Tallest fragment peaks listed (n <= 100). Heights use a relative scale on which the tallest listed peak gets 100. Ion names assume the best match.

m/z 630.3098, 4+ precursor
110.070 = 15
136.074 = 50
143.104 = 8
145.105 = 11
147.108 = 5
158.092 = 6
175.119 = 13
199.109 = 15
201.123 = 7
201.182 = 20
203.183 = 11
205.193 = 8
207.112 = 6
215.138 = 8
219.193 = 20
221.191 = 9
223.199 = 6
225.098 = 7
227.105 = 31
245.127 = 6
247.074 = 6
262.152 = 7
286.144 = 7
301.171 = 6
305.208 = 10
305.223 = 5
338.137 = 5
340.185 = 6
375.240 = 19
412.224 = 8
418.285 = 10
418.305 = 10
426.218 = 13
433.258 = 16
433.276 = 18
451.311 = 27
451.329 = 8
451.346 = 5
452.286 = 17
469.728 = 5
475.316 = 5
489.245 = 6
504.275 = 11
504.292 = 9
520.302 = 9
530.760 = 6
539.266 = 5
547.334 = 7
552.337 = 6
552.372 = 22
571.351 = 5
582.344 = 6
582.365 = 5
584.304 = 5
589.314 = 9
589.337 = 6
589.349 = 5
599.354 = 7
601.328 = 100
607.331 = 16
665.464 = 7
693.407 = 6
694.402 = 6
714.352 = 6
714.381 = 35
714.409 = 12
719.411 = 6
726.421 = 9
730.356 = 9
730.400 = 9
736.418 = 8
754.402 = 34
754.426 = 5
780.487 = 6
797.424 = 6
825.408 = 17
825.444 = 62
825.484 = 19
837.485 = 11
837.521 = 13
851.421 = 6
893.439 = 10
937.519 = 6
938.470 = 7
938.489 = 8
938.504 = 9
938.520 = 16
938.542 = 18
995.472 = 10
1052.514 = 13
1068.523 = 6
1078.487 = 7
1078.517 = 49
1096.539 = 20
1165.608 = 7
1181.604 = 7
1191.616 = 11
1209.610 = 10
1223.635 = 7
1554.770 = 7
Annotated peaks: imm(H) = 110.07; imm(Y) = 136.07; y_1-NH3 = 158.09; y_1 = 175.12; y_2-NH3 = 245.13; y_2 = 262.15; y_5^2 = 301.17; int(PEI) = 340.19; y_3 = 375.24; b_4^2 = 426.22; b_1 = 452.29; b_5^2 = 469.73; b_6-H2O^2 = 489.25; y_4 = 504.28; a_2 = 571.35; y_5-NH3 = 584.30; b_2 = 599.35; y_5 = 601.33; b_3 = 714.38; y_15-H2O^2 = 825.41; b_4 = 851.42; y_7 = 893.44; b_5 = 938.47; b_6 = 995.47; b_7-H2O = 1078.52; b_7 = 1096.54; b_8-H2O = 1191.62; b_8 = 1209.61; b_11 = 1554.77
Leading candidate: [iTRAQ8plex]-FFDHSGTLVMDAYEPEISR
P(correct): 0.99
Modified residues: an iTRAQ 8-plex tag on the N-terminus; Chemical formula: C106[13C]7H168N27[15N]O35S; Precursor mass error: -2.1 ppm; Share of listed intensity explained: 39%; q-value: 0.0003; Species: Felis catus; Neutral mass: 2517.210 Da; Residues the ladder does not order: V9-D11, Y13-E14

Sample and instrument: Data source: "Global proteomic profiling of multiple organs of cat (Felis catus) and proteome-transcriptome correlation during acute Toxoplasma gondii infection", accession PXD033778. Taxonomy: Felis catus. Conditions of this sample: time: 7 days post-infection. Digested with trypsin. Source instrument: TripleTOF 5600.